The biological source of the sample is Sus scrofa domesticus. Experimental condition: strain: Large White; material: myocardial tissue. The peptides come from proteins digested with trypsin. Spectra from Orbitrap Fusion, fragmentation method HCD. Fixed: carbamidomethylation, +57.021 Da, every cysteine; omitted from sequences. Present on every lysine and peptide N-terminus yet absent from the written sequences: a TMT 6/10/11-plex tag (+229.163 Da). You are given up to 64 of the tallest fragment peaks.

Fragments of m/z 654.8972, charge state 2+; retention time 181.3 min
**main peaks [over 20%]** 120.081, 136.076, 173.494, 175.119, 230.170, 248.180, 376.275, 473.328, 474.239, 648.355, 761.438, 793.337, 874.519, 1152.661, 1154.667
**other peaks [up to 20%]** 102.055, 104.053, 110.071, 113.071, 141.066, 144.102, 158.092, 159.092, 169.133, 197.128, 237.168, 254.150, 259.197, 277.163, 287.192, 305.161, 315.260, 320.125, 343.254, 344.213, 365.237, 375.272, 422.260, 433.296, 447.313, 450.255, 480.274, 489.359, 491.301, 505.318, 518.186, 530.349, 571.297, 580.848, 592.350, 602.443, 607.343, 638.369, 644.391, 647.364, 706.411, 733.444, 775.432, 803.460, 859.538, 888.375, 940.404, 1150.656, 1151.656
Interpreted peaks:
mz,ion
175.119,y1
859.538,y7
287.192,b1
450.255,b2
648.355,b4
761.438,b5
874.519,b6
158.092,y1-17
305.161,y2-17
259.197,a1
422.260,a2
733.444,a5
120.081,imm F
136.076,imm Y
230.170,cleaved tag
ID: GYPTLLLFR [99%]
Theoretical neutral mass: 1307.7804 Da; Intensity explained: 39%; Backbone bonds with an ion: 6 of 8; Order not shown by the fragments: P3-T4, L7-F8